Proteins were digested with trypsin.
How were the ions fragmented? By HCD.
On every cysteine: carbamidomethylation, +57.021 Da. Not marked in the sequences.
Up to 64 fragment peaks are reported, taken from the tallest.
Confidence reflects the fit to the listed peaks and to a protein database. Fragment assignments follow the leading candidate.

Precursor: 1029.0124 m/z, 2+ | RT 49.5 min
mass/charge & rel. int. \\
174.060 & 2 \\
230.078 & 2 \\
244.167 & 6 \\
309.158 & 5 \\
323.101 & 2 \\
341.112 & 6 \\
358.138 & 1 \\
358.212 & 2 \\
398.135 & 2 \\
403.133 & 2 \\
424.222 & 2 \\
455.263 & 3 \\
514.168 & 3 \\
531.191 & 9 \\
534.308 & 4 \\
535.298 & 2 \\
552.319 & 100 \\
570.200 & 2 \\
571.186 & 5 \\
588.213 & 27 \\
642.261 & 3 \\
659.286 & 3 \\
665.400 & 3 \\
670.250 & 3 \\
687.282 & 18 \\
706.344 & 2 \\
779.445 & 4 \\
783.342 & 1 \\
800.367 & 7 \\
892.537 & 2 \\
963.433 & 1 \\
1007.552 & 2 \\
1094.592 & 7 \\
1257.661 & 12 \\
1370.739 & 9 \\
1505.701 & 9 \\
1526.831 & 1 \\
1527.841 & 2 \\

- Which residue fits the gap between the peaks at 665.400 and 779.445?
  Measured gap 114.045 versus residue mass 114.043: a match to asparagine (N).

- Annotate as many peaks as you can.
  244.167: y2
358.212: y3
455.263: y4
552.319: y5
665.400: y6
779.445: y7
892.537: y8
1007.552: y9
1094.592: y10
1257.661: y11
1370.739: y12
1526.831: y14
174.060: b1
403.133: b3
531.191: b4
588.213: b5
687.282: b6
800.367: b7
963.433: b8
1505.701: b13
535.298: y5-NH3
514.168: b4-NH3
570.200: b5-H2O
571.186: b5-NH3
670.250: b6-NH3
783.342: b7-NH3
659.286: a6
230.078: internal DN
309.158: internal PPN
358.138: internal DNQ
1527.841: y14+i

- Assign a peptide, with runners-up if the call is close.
  [+42.0106]-MDNQGVIYSDLNLPPNPK [high, 99%]